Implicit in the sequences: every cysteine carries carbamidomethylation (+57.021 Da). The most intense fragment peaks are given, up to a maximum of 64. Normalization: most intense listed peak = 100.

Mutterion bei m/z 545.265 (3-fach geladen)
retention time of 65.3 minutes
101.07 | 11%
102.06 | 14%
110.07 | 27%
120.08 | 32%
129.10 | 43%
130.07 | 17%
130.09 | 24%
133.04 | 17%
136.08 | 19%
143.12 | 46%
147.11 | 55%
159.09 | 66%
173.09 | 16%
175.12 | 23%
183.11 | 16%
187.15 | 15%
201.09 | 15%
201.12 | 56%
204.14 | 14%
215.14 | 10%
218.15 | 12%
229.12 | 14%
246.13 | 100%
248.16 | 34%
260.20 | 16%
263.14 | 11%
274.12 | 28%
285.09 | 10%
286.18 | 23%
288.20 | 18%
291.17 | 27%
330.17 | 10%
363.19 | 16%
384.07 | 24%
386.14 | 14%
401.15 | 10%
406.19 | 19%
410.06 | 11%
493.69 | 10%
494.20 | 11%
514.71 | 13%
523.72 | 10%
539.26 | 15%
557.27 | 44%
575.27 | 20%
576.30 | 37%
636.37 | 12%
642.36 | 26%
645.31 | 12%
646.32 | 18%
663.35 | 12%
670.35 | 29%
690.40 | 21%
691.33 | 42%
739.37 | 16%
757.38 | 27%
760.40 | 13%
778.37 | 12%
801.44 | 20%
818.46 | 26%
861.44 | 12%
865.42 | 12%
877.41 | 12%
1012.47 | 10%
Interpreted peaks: [(147.11, "y1 +K"), (204.14, "y2 +G"), (291.17, "y3 +S"), (406.19, "y4 +D"), (576.30, "y6 +GL"), (691.33, "y7 +D"), (877.41, "y8 +W"), (539.26, "y10^2 +IS"), (557.27, "b5"), (670.35, "b6 +I"), (757.38, "b7 +S"), (129.10, "y1-H2O"), (130.09, "y1-NH3"), (739.37, "b7-H2O"), (642.36, "a6"), (159.09, "imm. W")]
Assignment: N(deam)RPTSISWDGLDSGK 95%
Formula: C69H108N20O26; Monoisotopic mass: 1632.7744 Da; Cleavages seen: 9 of 14; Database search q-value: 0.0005; Source protein: Phosphatidylethanolamine-binding protein 1 (PEBP1, P30086); Neutral mass: 1632.773 Da

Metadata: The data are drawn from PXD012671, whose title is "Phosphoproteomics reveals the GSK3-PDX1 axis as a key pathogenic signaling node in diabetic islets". Species in the dataset: Homo sapiens and Mus musculus. Conditions of this sample: material: pancreatic islets. The digesting enzyme was trypsin. Mass spectrometer Q Exactive, fragmentation HCD.